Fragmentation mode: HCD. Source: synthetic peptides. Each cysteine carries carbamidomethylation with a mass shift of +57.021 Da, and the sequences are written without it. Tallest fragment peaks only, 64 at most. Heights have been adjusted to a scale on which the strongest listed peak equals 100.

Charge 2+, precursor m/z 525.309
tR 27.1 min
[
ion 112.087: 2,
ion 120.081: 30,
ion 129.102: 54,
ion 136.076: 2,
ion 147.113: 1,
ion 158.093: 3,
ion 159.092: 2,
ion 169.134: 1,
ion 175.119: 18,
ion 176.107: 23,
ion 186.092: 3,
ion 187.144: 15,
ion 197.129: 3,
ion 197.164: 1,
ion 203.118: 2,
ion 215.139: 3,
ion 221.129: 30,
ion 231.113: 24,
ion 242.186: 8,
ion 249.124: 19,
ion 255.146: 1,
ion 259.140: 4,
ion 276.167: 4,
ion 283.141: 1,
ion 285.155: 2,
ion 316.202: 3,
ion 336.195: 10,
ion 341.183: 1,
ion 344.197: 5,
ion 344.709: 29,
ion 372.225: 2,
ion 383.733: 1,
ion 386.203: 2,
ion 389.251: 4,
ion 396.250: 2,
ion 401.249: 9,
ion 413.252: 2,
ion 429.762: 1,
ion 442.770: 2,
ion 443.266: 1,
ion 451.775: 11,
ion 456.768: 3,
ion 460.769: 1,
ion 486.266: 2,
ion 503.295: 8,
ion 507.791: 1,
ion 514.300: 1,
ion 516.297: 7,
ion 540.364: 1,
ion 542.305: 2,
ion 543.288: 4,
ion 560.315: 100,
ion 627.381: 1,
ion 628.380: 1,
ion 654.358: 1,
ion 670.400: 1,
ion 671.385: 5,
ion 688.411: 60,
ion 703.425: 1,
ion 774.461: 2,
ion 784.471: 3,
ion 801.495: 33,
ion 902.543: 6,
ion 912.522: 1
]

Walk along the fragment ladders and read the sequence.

Precursor m/z 525.309 at 2+ works out to 1048.603 Da neutral mass.

y series, read from the C-terminus, beginning at water plus a proton (19.018):
y1 175.119: +156.101 = R
y2 276.167: +101.048 = T
y3 389.251: +113.084 = L/I
y4 503.295: +114.044 = N
y5 560.315: +57.020 = G
y6 688.411: +128.096 = K
y7 801.495: +113.084 = L/I
y8 902.543: +101.048 = T
What remains between the final y ion and the whole peptide (MH+)? 147.07 = F

The peptide that matches is FTLKGNLTR, with a calculated mass of 1048.603 Da. The mass differences alone cannot distinguish L from I.

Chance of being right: 0.99
Fragment matches:
y1: 175.119
y2: 276.167
y3: 389.251
y4: 503.295
y5: 560.315
y6: 688.411
y6(2+): 344.709
y7: 801.495
y7(2+): 401.249
y8: 902.543
y8(2+): 451.775
b2: 249.124
y1-17: 158.093
y2-17: 259.140
y3-17: 372.225
y4-17: 486.266
y5-18: 542.305
y5-17: 543.288
y6-18: 670.400
y6-17: 671.385
y6-17(2+): 336.195
y7-17: 784.471
y8-18(2+): 442.770
y8-17(2+): 443.266
b2-18: 231.113
b3-18: 344.197
a2: 221.129
int TL-28: 187.144
int TL-18: 197.129
int TL: 215.139
int LK: 242.186
int GNL: 285.155
int GNLT: 386.203
int LKGN: 413.252
imm. R-17: 112.087
imm. F: 120.081